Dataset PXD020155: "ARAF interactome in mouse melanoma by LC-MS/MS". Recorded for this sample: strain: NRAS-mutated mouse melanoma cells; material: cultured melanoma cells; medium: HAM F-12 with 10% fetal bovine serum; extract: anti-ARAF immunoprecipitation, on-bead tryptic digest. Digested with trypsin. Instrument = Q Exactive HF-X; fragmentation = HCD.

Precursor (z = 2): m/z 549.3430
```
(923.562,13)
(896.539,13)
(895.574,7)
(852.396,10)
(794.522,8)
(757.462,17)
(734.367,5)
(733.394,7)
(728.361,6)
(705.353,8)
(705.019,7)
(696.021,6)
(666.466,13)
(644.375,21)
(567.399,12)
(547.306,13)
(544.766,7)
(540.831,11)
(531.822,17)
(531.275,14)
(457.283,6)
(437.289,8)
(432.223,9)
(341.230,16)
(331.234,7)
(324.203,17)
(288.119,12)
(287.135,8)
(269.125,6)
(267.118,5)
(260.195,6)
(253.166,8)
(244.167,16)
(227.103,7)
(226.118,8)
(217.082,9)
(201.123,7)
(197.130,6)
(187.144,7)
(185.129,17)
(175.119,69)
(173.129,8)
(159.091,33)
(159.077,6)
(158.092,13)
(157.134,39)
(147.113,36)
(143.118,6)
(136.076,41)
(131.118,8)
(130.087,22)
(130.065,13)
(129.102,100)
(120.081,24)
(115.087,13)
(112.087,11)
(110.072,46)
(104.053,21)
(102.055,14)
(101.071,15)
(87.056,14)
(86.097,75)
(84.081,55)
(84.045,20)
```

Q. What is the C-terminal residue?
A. Arginine, R.

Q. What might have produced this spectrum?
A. AIRILVQER [99%]

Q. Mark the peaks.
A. 84.045 = immonium E-H2O | 86.097 = immonium L/I | 101.071 = immonium Q | 102.055 = immonium E | 112.087 = immonium R-NH3 | 157.134 = a2 | 158.092 = y1-NH3 | 175.119 = y1 | 185.129 = b2 | 287.135 = y2-NH3 | 324.203 = b3-NH3 | 341.230 = b3 | 432.223 = y3 | 437.289 = b4-NH3 | 457.283 = y7²⁺ | 540.831 = precursor-NH3²⁺ | 567.399 = b5 | 644.375 = y5 | 666.466 = b6 | 757.462 = y6 | 794.522 = b7 | 895.574 = a8 | 896.539 = y7-NH3 | 923.562 = b8
Further peaks fit a co-eluting peptide: NHIRTDDVHAKDNTRPGANSPEMWSEAIK, 6+, precursor 549.10. Ions: 147.113 = y1 | 260.195 = y2 | 331.234 = y3 | 547.306 = y5 | 733.394 = y6 | 852.396 = b7